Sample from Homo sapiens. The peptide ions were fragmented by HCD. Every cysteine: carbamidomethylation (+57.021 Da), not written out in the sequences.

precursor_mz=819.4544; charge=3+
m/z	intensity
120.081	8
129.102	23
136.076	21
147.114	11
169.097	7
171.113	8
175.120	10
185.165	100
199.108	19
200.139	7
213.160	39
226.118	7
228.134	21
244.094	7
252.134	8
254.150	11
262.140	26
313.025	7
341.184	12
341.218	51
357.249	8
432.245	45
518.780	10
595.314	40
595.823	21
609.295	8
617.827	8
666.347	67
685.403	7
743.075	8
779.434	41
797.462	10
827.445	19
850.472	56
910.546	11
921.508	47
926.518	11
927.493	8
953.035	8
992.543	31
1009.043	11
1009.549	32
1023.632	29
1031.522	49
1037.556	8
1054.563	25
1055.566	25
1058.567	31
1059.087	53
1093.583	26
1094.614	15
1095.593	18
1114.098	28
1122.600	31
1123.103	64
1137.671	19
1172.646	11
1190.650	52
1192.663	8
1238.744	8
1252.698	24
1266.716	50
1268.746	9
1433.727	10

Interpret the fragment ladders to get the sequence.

Precursor neutral mass is 2455.341 Da (m/z 819.4544, charge state 3+).

y ladder from the C-terminus, baseline water + proton = 19.018:
y1 147.114: +128.096 = K
y2 262.140: +115.026 = D
y4 432.245: +170.105 = a gap consistent with A + V, or G + L/I
y5 595.314: +163.069 = Y
y6 666.347: +71.033 = A
y7 779.434: +113.087 = L/I
y8 850.472: +71.038 = A
y9 921.508: +71.036 = A
y10 992.543: +71.035 = A
y11 1093.583: +101.040 = T
y12 1190.650: +97.067 = P
y14 1433.727: +243.077 = a gap consistent with D + Q, or E + N
Taking the last y ion from MH+ leaves 1022.62 = a gap (residues unknown)

b ions read from the N-terminal end; the starting point is a proton (1.007):
b 797.462: +796.455 = a gap (residues unknown)
b 910.546: +113.084 = L/I
b 1023.632: +113.086 = L/I
b 1137.671: +114.039 = N
b 1266.716: +129.045 = E

The steps fix {796.455}LLNEPTAAALAY{170.105}DK, where a mass stands for residues that they leave open. I and L are not distinguished.

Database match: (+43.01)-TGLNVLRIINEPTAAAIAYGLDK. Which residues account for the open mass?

- (+43.01)-TGLNVLR: calculated 796.456, observed 796.455
- GL: calculated 170.106, observed 170.105
The whole peptide comes to 2455.343 Da, against 2455.341 measured.

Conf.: firm, 99%
Explained peaks:
y1 +K: 147.114
y2 +D: 262.140
y4 +GL: 432.245
y5 +Y: 595.314
y6 +A: 666.347
y7 +I: 779.434
y8 +A: 850.472
y9 +A: 921.508
y10 +A: 992.543
y11 +T: 1093.583
y12 +P: 1190.650
y12(2+): 595.823
y14 +NE: 1433.727
b7: 797.462
b8 +I: 910.546
b9 +I: 1023.632
b10 +N: 1137.671
b11 +E: 1266.716
y1-H2O: 129.102
y12-H2O: 1172.646
internal GL: 171.113
internal VL-CO: 185.165
internal PT: 199.108
internal LN-CO: 200.139
internal VL: 213.160
internal LN: 228.134
internal NE: 244.094
internal PTAA: 341.184
internal IIN: 341.218
Y immonium: 136.076